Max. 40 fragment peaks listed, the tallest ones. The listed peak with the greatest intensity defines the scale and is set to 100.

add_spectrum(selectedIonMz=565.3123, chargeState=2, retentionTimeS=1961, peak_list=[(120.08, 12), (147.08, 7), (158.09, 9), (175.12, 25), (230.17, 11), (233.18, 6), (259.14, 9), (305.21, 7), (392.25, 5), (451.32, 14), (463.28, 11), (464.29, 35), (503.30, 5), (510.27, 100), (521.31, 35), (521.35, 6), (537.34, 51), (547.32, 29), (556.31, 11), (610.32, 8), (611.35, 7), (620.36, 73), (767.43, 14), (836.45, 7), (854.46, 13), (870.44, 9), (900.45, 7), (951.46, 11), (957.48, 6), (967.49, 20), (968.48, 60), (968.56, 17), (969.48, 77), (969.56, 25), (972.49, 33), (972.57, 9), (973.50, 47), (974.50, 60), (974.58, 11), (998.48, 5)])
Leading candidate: [+304.2071]-SLDFSTR
ID confidence: 0.99
Lower-ranked matches: none
PTMs: a TMTpro tag on the N-terminus; Chemical formula: C43[13C]7H81N11[15N]2O16; Error: +0.1 ppm; Bonds covered: 5 of 6; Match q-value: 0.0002; Measured neutral mass: 1128.610 Da
Fragment matches: y4 510.27, b3 620.36, y1 175.12, b4 767.43, b5 854.46, immonium F 120.08, p-H2O^2+ 556.31, y1-NH3 158.09, y2-NH3 259.14, b5-H2O 836.45, whole tag 305.21, b1 392.25

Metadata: Species: Mus musculus. Experimental condition: extract: streptavidin-enriched biotinylated proteins; fraction: fraction 6. The sample was digested using trypsin. MS2 fragmentation method: HCD.